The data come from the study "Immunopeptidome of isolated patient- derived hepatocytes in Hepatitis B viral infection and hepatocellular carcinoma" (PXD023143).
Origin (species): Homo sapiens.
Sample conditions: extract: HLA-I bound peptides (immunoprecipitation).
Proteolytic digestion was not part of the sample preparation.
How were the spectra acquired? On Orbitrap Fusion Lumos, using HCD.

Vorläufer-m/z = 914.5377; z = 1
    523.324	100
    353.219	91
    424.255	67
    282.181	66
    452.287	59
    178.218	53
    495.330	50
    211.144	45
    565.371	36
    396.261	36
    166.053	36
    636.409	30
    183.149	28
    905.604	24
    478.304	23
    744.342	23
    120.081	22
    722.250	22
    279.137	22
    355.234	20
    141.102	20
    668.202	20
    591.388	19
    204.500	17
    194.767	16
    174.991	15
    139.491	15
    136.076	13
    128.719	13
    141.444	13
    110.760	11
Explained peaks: 166.053 y(1) +M[Oxidation] | 279.137 y(2) +L | 282.181 b(3) +API | 353.219 b(4) +A | 424.255 b(5) +A | 523.324 b(6) +V | 636.409 b(7) +L | 141.102 a(2) | 396.261 a(5) | 495.330 a(6) | 183.149 PI-CO internal | 211.144 PI internal | 355.234 IAAV internal | 452.287 PIAAV internal | 565.371 PIAAVL internal
Proposed sequence: APIAAVLLM[Oxidation]
Confidence in the match: firm, 99%
Modifications: oxidation on M9
Elemental formula: C42H75N9O11S
Intensity explained: 69%
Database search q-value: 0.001
Protein match: TBC1 domain family member 10A (TBC1D10A, Q9BXI6)
Residues: 200-208
Precursor neutral mass: 913.530 Da